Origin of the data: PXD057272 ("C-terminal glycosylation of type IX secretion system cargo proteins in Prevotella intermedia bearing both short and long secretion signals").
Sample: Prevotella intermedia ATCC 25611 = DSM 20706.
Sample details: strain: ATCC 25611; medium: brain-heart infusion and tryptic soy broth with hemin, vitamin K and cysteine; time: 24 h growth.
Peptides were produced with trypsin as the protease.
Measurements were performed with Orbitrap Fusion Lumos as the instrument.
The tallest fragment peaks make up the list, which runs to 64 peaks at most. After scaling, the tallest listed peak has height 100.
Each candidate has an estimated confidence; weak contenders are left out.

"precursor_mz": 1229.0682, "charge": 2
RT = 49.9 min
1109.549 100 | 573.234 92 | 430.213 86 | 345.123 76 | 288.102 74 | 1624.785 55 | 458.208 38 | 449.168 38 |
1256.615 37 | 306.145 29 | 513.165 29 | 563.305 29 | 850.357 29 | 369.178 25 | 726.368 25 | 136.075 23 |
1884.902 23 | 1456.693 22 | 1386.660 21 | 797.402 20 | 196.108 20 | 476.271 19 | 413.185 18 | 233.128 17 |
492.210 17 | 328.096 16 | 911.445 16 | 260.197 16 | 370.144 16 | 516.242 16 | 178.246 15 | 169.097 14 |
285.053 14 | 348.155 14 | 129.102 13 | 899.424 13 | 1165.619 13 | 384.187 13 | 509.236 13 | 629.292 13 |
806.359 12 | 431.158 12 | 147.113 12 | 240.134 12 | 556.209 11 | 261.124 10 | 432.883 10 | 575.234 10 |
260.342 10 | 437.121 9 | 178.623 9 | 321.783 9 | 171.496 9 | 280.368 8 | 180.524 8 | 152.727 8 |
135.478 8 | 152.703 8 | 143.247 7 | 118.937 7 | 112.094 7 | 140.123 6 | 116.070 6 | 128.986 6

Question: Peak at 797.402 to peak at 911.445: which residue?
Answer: Subtraction gives 114.043, which matches the residue mass of asparagine (N) (114.043).

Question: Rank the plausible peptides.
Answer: [+26.0157]-NM[+15.9949]GIDPYPAAEFPTNAYSTDIK, 90%

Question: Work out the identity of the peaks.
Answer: y1-H2O 129.102, imm(Y) 136.075, y1 147.113, int PA 169.097, int PY-CO 233.128, int PAA 240.134, y2 260.197, int PY 261.124, b2 288.102, b3-NH3 328.096, b3 345.123, int AEF 348.155, int PAAE 369.178, int PTNA 384.187, a4 430.213, b4 458.208, y4 476.271, b5-CH4SO 509.236, int PAAEF 516.242, b5-NH3 556.209, y5 563.305, b5 573.234, int PYPAAE 629.292, y6 726.368, y7 797.402, y8 911.445, y10 1109.549, y11 1256.615, y13 1456.693, y15 1624.785, y17 1884.902

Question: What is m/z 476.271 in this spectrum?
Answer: The peak at m/z 476.271 is assigned to y4, which represents the last 4 residues (TDIK), charge 1+.

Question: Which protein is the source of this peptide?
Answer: Lysine--tRNA ligase (lysS, A0A2D3L5L2), residues 22 to 43.

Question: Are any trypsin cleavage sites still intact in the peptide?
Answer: There are none.

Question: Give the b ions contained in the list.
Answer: b2, b3, b4 and b5.